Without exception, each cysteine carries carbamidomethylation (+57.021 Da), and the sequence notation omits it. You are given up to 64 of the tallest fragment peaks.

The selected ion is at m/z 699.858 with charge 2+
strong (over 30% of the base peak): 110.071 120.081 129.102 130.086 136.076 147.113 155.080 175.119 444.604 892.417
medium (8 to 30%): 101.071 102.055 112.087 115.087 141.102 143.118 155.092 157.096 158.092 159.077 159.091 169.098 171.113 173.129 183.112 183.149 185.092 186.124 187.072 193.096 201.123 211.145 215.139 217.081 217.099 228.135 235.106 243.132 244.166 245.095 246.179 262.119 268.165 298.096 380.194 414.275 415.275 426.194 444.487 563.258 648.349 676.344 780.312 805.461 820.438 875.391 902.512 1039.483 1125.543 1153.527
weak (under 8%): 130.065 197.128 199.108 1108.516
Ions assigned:
147.113 y1 +K
246.179 y2 +V
563.258 b5
676.344 b6 +L
892.417 b8 +TD
1039.483 b9 +F
1153.527 b10 +N
129.102 y1-H2O
130.086 y1-NH3
380.194 b7-H2O++
875.391 b8-NH3
648.349 a6
102.055 imm(E)
112.087 imm(R-NH3)
120.081 imm(F)
136.076 imm(Y)
First choice: REGYGLTDFNVK (0.99)
Modifications: none
Chemical formula: C62H95N17O20
Monoisotopic mass: 1397.6939 Da
Matched intensity: 45%
Cleavages seen: 6 of 11
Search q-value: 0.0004
Species: Clonorchis sinensis
Measured neutral mass: 1397.701 Da
Order not shown by the fragments: R1-G5, T7-D8

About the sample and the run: Species in the dataset: Rattus norvegicus and Clonorchis sinensis. Proteins in urea lysis buffer were acetone precipitated, reduced, alkylated and trypsin digested, then desalted on Strata X SPE. NanoLC (EASY-nLC 1000, C18) coupled to an LTQ Orbitrap Elite, data-dependent top-20 HCD. Conditions of this sample: time: adult stage. Enzyme used for proteolysis: trypsin. What were the spectra measured on? LTQ Orbitrap Elite.